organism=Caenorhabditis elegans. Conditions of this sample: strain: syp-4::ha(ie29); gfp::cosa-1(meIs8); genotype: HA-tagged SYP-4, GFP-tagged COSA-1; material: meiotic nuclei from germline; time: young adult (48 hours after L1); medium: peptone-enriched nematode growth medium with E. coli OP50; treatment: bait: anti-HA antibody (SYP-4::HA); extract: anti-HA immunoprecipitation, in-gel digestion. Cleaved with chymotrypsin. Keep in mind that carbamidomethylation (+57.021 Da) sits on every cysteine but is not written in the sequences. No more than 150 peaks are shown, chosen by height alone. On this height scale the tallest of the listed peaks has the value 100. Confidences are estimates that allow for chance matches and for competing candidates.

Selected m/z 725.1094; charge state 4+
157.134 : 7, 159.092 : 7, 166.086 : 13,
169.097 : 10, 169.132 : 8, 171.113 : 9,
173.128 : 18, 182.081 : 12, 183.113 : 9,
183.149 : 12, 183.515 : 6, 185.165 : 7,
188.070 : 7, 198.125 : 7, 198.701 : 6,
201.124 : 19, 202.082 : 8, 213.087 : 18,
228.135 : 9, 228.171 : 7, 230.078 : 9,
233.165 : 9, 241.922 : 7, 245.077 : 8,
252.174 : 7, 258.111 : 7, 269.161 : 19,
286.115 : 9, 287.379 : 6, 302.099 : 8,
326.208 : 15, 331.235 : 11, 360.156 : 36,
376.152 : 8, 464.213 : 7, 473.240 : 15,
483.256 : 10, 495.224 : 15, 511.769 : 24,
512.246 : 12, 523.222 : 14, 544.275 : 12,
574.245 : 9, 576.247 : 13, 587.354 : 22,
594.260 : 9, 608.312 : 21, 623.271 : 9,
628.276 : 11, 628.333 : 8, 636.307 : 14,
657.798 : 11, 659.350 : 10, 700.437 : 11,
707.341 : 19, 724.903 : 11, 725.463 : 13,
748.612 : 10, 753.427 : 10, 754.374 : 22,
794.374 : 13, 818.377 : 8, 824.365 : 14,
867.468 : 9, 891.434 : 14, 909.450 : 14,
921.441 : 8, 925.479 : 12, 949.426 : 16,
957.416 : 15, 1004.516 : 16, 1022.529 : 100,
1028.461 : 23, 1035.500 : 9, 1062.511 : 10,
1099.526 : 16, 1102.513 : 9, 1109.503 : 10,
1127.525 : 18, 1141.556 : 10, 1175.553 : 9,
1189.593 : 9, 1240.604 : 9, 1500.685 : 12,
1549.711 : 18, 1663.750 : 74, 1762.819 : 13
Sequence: YPDFIASNQGDRANNVIPGDNKLEHL [fairly confident, 90%]
Calculated mass: 2896.4104 Da | Precursor error: -0.7 ppm | Share of listed intensity explained: 39% | Bonds covered: 12 of 25 | Taxon: Caenorhabditis elegans | Stretches of unproven order: Y1-D3, N8-N14, G19-D20, N21-E24, H25-L26
Peak identities:
269.16	y2
360.16	internal PDF
376.15	b3
473.24	internal PDFI
495.22	a4
511.77	y9^2
512.25	internal PGDNK
523.22	b4
544.28	internal PDFIA
608.31	a5
636.31	b5
707.34	b6
753.43	y6
794.37	b7
925.48	y8
1004.52	y9-18
1022.53	y9
1549.71	b14
1663.75	b15
1762.82	b16